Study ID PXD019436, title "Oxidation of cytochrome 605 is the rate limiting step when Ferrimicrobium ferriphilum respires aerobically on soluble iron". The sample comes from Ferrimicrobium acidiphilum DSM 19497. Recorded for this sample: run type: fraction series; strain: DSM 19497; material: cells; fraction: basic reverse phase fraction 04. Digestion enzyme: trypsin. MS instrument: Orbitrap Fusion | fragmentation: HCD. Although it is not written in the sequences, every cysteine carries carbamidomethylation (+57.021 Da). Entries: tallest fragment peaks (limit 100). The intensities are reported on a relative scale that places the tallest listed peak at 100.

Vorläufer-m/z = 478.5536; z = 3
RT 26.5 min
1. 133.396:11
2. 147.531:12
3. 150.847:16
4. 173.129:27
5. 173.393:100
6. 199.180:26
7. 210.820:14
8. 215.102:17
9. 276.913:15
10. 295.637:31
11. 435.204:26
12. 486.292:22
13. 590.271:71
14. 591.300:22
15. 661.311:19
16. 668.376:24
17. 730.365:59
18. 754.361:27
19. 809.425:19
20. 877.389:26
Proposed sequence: VDVGWSEAPEAHH
How sure: probable
Modifications: none | Calculated monoisotopic mass: 1432.6371 Da | Precursor mass error: +1.3 ppm | Cleavages seen: 4 of 12 | Specificity: one end was not made by the enzyme
Assigned peaks: 590.27 -> y5; 295.64 -> y5++; 661.31 -> y6; 877.39 -> y8; 215.10 -> b2; 435.20 -> int PEAH